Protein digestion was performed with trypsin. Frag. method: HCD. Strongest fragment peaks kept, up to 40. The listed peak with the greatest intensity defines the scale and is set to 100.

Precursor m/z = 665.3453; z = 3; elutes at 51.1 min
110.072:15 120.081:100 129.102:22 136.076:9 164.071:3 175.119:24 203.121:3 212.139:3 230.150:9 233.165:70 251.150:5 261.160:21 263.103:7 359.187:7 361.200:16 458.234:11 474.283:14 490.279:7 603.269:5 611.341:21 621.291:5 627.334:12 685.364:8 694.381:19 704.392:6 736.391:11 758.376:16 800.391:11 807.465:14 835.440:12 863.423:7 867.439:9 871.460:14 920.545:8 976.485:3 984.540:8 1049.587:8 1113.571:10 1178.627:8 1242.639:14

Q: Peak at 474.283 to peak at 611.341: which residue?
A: The separation is 137.058, consistent with histidine (H) at residue mass 137.059.

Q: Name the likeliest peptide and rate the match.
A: FLFDTKEEILM(ox)HLWR - very strong

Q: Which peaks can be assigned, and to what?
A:
  175.119 y1
  361.200 y2
  474.283 y3
  611.341 y4
  758.376 y5
  871.460 y6
  984.540 y7
  1242.639 y9
  736.391 y11²⁺
  867.439 y13²⁺
  261.160 b2
  694.381 y5-CH4SO
  807.465 y6-CH4SO
  920.545 y7-CH4SO
  1049.587 y8-CH4SO
  1178.627 y9-CH4SO
  704.392 y11-CH4SO²⁺
  835.440 y13-CH4SO²⁺
  863.423 b7-H2O
  233.165 a2
  212.139 int. TK-H2O
  230.150 int. TK
  251.150 int. HL
  263.103 int. FD
  110.072 immonium H
  120.081 immonium F

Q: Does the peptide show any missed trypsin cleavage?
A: 1 left uncut: after K6.